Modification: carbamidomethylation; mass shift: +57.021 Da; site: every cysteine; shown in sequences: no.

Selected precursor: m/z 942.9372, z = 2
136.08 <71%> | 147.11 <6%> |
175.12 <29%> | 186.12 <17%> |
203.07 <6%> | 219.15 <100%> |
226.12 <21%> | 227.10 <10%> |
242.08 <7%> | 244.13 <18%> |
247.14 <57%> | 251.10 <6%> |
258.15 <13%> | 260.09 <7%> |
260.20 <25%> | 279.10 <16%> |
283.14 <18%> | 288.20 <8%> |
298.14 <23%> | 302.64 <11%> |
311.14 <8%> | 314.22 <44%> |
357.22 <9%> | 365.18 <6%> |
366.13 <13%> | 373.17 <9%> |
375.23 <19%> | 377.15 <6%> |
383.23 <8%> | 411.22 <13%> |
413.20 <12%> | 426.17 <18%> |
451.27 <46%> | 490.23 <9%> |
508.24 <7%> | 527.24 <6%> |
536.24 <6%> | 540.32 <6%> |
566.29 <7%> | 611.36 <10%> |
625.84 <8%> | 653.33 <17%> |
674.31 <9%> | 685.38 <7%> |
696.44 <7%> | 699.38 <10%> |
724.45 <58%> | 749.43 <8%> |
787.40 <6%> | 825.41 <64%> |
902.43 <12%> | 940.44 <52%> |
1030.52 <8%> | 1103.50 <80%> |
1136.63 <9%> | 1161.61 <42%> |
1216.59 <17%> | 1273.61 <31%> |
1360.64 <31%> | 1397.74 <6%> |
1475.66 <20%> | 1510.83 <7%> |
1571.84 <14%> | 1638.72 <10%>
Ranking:
1) VFYDSGLYDTASDYLR (confidence 99%)
Molecular formula: C86H121N19O29
Theoretical neutral mass: 1883.8578 Da
Mass error: +1.1 ppm
Explained intensity: 60%
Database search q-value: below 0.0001
From protein: Eukaryotic translation initiation factor 3 subunit E (A0A068Y1Y4)
Protein positions: 137-152
Neutral mass: 1883.860 Da
Peaks accounted for:
136.08	Imm-Y
175.12	y1+
203.07	int DS
219.15	a2+
242.08	int DSG-H2O
247.14	b2+
251.10	int YD-CO
258.15	int SGL
260.09	int DSG
279.10	int YD
283.14	int FY-CO
288.20	y2+
311.14	int FY
366.13	int YDS
373.17	int DSGL
426.17	int FYD
451.27	y3+
566.29	y4+
653.33	y5+
825.41	y7+
940.44	y8+
1103.50	y9+
1216.59	y10+
1273.61	y11+
1360.64	y12+
1475.66	y13+
1638.72	y14+

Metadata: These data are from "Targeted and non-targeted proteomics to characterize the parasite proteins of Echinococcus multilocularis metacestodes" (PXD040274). The sample material stems from Echinococcus multilocularis. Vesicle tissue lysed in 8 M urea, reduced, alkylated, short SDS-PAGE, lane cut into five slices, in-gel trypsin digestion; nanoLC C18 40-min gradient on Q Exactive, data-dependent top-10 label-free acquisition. Conditions of this sample: material: metacestode vesicle tissue; method: nanoLC C18, Q Exactive, data-dependent label-free. Protein cleavage by trypsin. Fragmentation | HCD.